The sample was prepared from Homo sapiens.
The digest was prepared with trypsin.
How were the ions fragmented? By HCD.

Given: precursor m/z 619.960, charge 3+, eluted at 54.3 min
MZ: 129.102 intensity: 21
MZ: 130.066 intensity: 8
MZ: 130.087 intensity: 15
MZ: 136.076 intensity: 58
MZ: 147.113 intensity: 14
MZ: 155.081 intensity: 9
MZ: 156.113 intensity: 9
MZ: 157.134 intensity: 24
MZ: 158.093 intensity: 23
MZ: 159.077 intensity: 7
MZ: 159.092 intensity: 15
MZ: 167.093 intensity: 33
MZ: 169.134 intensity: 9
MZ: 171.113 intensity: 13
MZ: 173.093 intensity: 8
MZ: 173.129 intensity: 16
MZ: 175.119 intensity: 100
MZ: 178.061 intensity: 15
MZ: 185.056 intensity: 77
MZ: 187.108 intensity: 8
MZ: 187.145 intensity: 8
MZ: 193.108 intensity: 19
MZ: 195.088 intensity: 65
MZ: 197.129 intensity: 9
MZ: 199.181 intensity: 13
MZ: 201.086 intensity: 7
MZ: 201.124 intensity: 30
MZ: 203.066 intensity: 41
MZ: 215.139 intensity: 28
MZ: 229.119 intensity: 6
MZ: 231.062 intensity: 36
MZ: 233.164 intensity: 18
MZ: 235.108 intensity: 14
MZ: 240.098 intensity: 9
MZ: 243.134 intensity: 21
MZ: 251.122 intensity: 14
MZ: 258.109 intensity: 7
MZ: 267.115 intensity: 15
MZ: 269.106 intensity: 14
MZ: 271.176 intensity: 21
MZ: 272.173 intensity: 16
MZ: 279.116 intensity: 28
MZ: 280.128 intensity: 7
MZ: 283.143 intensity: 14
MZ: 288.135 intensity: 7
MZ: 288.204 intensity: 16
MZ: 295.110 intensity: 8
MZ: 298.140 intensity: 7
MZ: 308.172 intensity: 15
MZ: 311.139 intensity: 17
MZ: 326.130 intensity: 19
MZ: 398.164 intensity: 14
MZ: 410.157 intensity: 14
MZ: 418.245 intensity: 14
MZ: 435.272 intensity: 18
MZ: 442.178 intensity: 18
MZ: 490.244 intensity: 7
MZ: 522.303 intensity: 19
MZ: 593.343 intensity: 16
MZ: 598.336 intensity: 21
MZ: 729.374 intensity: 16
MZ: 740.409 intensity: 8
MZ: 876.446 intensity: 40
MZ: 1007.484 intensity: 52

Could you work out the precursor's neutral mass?
Computed: 1856.858 Da. Method: (m/z − 1.00728) × 3.

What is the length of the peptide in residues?
Length: 15 residues.

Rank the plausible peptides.
1. DDLEALGHMFMYFLR (near certain)

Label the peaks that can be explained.
y1 = 175.119, imm Y = 136.076, y7 = 1007.484, a2 = 203.066, y6 = 876.446, b2 = 231.062, y1-NH3 = 158.093, y4 = 598.336, y2-NH3 = 271.176, int GHM = 326.130, int FMY = 442.178, y3 = 435.272, y2 = 288.204, y5 = 729.374, int LGH = 308.172, int MFM = 410.157, y3-NH3 = 418.245